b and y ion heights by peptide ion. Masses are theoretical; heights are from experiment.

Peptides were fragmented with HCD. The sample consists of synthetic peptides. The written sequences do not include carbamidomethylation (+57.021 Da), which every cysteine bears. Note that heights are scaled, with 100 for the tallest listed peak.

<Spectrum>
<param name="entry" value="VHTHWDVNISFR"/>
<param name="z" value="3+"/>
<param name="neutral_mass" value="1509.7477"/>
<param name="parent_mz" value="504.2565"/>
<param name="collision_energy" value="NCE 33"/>
<mass_to_charge>1274.628 1173.580 1036.521 989.459 875.416 850.442 776.347 735.415 706.347 661.320 637.817 636.346 587.294 551.775 522.303 495.233 475.241 438.212 409.219 388.677 368.211 338.182 331.164 322.187 261.655 237.135 205.113 175.119</mass_to_charge>
<int>1 3 20 8 8 28 26 33 6 4 8 83 9 1 51 15 19 11 89 100 1 11 7 12 2 36 1 21</int>
<ann>"y10" "y9" "y8" "b8" "b7" "y7" "b6" "y6" "y11++" "b5" "y10++" "y5" "y9++" "b9++" "y4" "b8++" "b4" "b7++" "y3" "b6++" "y6++" "b3" "b5++" "y2" "y4++" "b2" "y3++" "y1"</ann>
</Spectrum>

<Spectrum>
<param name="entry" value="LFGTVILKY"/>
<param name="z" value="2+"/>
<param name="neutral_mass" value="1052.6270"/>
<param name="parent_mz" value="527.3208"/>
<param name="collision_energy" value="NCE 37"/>
<mass_to_charge>940.550 793.482 736.460 635.413 631.381 536.344 518.297 423.260 419.229 318.181 310.176 261.160 182.081</mass_to_charge>
<int>12 26 3 7 4 17 16 40 7 11 100 37 13</int>
<ann>"y8" "y7" "y6" "y5" "b6" "y4" "b5" "y3" "b4" "b3" "y2" "b2" "y1"</ann>
</Spectrum>

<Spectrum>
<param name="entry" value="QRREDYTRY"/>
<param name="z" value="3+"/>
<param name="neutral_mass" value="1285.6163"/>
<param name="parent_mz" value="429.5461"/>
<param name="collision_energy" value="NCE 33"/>
<mass_to_charge>846.363 717.320 602.293 553.279 501.736 475.228 441.268 439.230 424.704 343.172 338.182 285.659 285.167 221.138 220.119 182.081</mass_to_charge>
<int>5 13 71 5 8 12 1 80 5 100 11 12 5 11 1 11</int>
<ann>"y6" "y5" "y4" "b8++" "y7++" "b7++" "b3" "y3" "b6++" "b5++" "y2" "b4++" "b2" "b3++" "y3++" "y1"</ann>
</Spectrum>

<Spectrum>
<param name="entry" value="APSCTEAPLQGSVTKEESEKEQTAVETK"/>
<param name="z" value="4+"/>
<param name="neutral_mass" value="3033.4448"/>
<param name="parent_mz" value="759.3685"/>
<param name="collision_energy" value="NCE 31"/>
<mass_to_charge>1195.108 1159.590 1054.521 1033.552 990.492 961.981 956.126 927.424 918.465 905.457 868.931 840.089 818.407 797.075 776.415 773.396 754.360 753.686 717.287 703.350 689.838 660.664 648.356 646.250 641.657 625.317 579.623 547.309 517.280 517.208 476.271 416.160 377.203 256.129 248.160 169.097 147.113</mass_to_charge>
<int>8 41 34 9 82 13 15 37 14 22 36 11 18 30 17 59 24 10 100 23 16 15 21 36 5 10 4 17 7 7 12 10 17 19 74 40 23</int>
<ann>"y22++" "y21++" "y19++" "y9" "y18++" "y17++" "y26+++" "b9" "y16++" "y8" "y15++" "y23+++" "y14++" "y22+++" "y7" "y21+++" "y13++" "b21+++" "b7" "y19+++" "y12++" "y18+++" "y6" "b6" "y17+++" "y11++" "y15+++" "y5" "y9++" "b5" "y4" "b4" "y3" "b3" "y2" "b2" "y1"</ann>
</Spectrum>

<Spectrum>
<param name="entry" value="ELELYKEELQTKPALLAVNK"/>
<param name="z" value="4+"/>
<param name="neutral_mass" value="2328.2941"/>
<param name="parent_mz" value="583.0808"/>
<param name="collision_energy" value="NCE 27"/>
<mass_to_charge>1054.662 1034.504 953.614 923.028 905.461 841.496 825.519 777.448 776.419 752.898 734.091 728.466 712.927 696.396 690.389 657.429 653.382 648.406 615.688 591.864 561.333 558.298 544.345 527.835 502.268 485.261 477.311 432.606 431.261 413.263 394.912 372.177 360.224 329.218 272.676 261.156 243.134 147.113</mass_to_charge>
<int>3 3 2 5 4 10 43 19 3 3 9 2 9 96 26 4 67 22 100 25 38 2 32 13 2 2 4 3 69 16 2 6 21 2 14 23 21 7</int>
<ann>"y10" "b8" "y9" "y16++" "b7" "y15++" "y8" "y14++" "b6" "b12++" "y19+++" "y7" "y13++" "y18+++" "b18+++" "y6" "y17+++" "y12++" "y16+++" "y11++" "y15+++" "b14+++" "y5" "y10++" "b12+++" "b4" "y9++" "y12+++" "y4" "y8++" "y11+++" "b3" "y3" "y6++" "y5++" "y2" "b2" "y1"</ann>
</Spectrum>

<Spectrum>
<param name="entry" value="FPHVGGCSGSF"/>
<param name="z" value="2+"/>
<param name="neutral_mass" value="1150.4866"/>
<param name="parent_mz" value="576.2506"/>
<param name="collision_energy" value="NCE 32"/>
<mass_to_charge>1004.425 986.415 907.373 899.383 842.361 755.329 595.299 538.277 493.711 481.256 421.684 382.187 253.118 245.128 166.086</mass_to_charge>
<int>3 28 3 30 10 16 6 5 7 11 3 15 43 4 100</int>
<ann>"y10" "b10" "y9" "b9" "b8" "b7" "b6" "b5" "b10++" "b4" "b8++" "b3" "y2" "b2" "y1"</ann>
</Spectrum>

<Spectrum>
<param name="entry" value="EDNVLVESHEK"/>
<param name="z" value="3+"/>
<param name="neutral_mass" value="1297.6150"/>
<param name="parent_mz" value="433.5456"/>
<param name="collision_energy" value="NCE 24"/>
<mass_to_charge>841.441 728.357 629.289 585.293 571.272 527.780 500.246 470.759 458.188 421.224 413.214 364.682 359.120 315.148 276.155 250.627 245.077 207.111 147.113</mass_to_charge>
<int>19 75 79 8 6 14 25 13 15 100 6 79 8 16 25 5 25 7 61</int>
<ann>"y7" "y6" "y5" "y10++" "b5" "y9++" "y4" "y8++" "b4" "y7++" "y3" "y6++" "b3" "y5++" "y2" "y4++" "b2" "y3++" "y1"</ann>
</Spectrum>

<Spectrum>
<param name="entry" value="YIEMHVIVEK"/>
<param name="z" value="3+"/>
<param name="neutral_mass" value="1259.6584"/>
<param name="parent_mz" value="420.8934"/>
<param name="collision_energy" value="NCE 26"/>
<mass_to_charge>985.518 984.518 886.449 855.476 773.365 724.435 674.297 587.376 549.305 537.238 493.262 492.763 488.308 428.241 406.197 387.186 375.224 362.721 337.652 277.155 276.155 147.113</mass_to_charge>
<int>6 10 5 28 5 58 7 46 100 6 46 86 50 47 6 4 24 66 6 22 30 42</int>
<ann>"b8" "y8" "b7" "y7" "b6" "y6" "b5" "y5" "y9++" "b4" "b8++" "y8++" "y4" "y7++" "b3" "b6++" "y3" "y6++" "b5++" "b2" "y2" "y1"</ann>
</Spectrum>

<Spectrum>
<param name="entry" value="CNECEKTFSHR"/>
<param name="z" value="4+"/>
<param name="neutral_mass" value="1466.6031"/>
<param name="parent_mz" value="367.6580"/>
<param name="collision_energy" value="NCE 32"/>
<mass_to_charge>904.464 775.421 647.326 546.278 532.751 452.735 404.123 399.210 388.214 355.503 324.167 312.178 275.081 273.643 200.109 175.119 156.593</mass_to_charge>
<int>3 10 47 46 10 5 7 100 8 4 11 42 6 9 8 62 13</int>
<ann>"y7" "y6" "y5" "y4" "y8++" "y7++" "b3" "y3" "y6++" "y8+++" "y5++" "y2" "b2" "y4++" "y3++" "y1" "y2++"</ann>
</Spectrum>

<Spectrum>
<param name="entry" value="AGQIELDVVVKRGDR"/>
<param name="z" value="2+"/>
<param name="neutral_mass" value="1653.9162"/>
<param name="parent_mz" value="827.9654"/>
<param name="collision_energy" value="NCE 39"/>
<mass_to_charge>1480.812 1285.722 1156.680 1043.596 928.569 829.500 826.430 792.447 763.936 727.362 699.907 643.365 631.363 612.335 578.844 522.301 499.251 464.788 370.208 347.167 290.146 257.124 175.119 129.066</mass_to_charge>
<int>17 4 4 4 8 3 3 6 3 7 9 4 3 3 17 7 8 74 14 16 3 100 94 22</int>
<ann>"b14" "y11" "y10" "y9" "y8" "y7" "b8" "y14++" "y13++" "b7" "y12++" "y11++" "y5" "b6" "y10++" "y9++" "b5" "y8++" "b4" "y3" "y2" "b3" "y1" "b2"</ann>
</Spectrum>

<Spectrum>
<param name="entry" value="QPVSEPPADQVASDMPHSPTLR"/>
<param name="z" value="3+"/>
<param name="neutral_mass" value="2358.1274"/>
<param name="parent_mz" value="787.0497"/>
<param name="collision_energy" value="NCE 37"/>
<mass_to_charge>1438.711 1310.652 1211.584 1140.547 1053.515 1049.490 938.488 909.944 861.417 807.447 777.372 710.394 606.296 573.336 541.262 486.303 404.227 355.701 325.187 288.203 226.119 175.119</mass_to_charge>
<int>5 14 60 37 16 4 54 78 14 100 4 15 6 53 4 42 16 7 5 5 3 31</int>
<ann>"y13" "y12" "y11" "y10" "y9" "b10" "y8" "y17++" "y16++" "y7" "y14++" "y6" "y11++" "y5" "b5" "y4" "y7++" "y6++" "b3" "y2" "b2" "y1"</ann>
</Spectrum>

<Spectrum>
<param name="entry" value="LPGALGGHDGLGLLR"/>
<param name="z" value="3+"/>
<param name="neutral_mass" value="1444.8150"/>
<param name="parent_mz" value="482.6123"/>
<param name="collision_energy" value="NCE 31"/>
<mass_to_charge>994.543 743.441 666.873 628.414 618.346 589.836 571.393 554.317 497.775 469.264 458.309 440.754 438.222 352.198 339.203 288.203 268.166 211.144 175.119</mass_to_charge>
<int>11 17 63 19 100 20 5 28 29 7 15 10 9 3 4 2 6 17 11</int>
<ann>"y10" "y7" "y14++" "y6" "y13++" "y12++" "y5" "y11++" "y10++" "y9++" "y4" "y8++" "b10++" "b8++" "b4" "y2" "b3" "b2" "y1"</ann>
</Spectrum>